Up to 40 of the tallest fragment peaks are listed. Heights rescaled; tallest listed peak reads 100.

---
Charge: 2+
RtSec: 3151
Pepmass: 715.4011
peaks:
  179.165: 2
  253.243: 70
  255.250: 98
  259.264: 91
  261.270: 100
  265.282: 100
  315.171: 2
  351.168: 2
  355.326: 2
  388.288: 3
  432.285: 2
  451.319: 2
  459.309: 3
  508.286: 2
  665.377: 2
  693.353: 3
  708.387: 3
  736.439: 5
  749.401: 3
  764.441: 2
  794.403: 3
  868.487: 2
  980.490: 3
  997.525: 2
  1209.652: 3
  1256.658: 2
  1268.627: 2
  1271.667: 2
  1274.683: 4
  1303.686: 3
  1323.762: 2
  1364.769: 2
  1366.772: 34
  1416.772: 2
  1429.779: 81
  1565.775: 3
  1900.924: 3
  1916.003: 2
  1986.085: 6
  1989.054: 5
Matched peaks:
451.32	y1
693.35	b3
794.40	b4
868.49	y5
997.53	y6
Call: [TMTpro]-QEMTGQK[TMTpro] [fairly high]
Modified residues: a TMTpro tag on the N-terminus and a TMTpro tag on K7
Molecular formula: C48[13C]14H106N12[15N]4O19S
Theoretical neutral mass: 1428.7892 Da
Error: -1.1 ppm
Explained intensity: 2%
Bonds covered: 5 of 6
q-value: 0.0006

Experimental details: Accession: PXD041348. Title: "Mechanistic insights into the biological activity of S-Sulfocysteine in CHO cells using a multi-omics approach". Organism(s): Cricetulus griseus. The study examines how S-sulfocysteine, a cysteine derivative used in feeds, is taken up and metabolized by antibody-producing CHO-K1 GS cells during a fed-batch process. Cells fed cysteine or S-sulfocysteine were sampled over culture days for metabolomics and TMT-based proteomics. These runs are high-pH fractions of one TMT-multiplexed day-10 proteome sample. Conditions of this sample: run type: fraction series; strain: CHO-K1 GS; material: cells; extract: tryptic peptides, high pH reversed-phase fraction; fraction: fraction 2. Protease: trypsin. The instrument used was timsTOF Pro.